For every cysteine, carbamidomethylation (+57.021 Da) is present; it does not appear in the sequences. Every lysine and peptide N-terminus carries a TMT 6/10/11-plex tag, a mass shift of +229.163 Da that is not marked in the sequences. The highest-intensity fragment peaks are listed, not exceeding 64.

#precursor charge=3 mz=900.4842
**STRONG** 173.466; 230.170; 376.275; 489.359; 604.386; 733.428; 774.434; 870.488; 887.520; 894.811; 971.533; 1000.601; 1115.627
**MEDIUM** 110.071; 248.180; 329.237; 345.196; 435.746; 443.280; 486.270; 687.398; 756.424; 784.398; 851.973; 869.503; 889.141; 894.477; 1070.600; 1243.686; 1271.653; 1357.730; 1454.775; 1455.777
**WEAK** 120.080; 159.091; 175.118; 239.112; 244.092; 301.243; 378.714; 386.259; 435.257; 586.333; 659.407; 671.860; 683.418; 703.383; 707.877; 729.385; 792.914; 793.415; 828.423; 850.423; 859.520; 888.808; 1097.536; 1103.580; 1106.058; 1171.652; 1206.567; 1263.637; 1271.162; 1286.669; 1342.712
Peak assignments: 376.275 y1, 489.359 y2, 604.386 y3, 733.428 y4, 870.488 y5, 435.746 y5^2, 971.533 y6, 486.270 y6^2, 1070.600 y7, 1171.652 y8, 586.333 y8^2, 1342.712 y10, 671.860 y10^2, 792.914 y12^2, 850.423 y13^2, 329.237 b1, 386.259 b2, 443.280 b3, 687.398 b5, 774.434 b6, 887.520 b7, 1000.601 b8, 1115.627 b9, 1243.686 b10, 1357.730 b11, 784.398 y12-17^2, 756.424 b6-18, 869.503 b7-18, 1097.536 b19-17^2, 301.243 a1, 659.407 a5, 859.520 a7, 894.477 prec-18^3, 894.811 prec-17^3, 239.112 internal TH, 244.092 internal DQ, 110.071 Imm-H, 120.080 Imm-F, 230.170 whole tag, 793.415 y12^2+i
Best hit: VGGPFSLIDQNGNTVTHEDLK (99%)
Chemical formula: C113[13C]8H193N29[15N]2O38 | Calculated mass: 2698.4332 Da | Mass error: -0.9 ppm | Backbone bonds with an ion: 18 of 20 | Organism: Chaetomium thermophilum | Precursor neutral mass: 2698.431 Da

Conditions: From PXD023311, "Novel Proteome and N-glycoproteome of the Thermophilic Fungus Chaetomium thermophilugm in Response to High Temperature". The sample derives from Thermochaetoides thermophila. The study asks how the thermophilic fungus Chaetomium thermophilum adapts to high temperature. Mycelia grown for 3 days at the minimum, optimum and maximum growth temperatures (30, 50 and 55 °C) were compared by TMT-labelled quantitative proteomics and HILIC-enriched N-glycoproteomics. Conditions of this sample: strain: CGMCC 3.17990; material: mycelium; medium: CCM medium; time: 3 days growth; temperature: 30, 50 and 55 °C mixed in one TMT set; fraction: 1. The sample was digested using trypsin. Measured on Q Exactive Plus (HCD).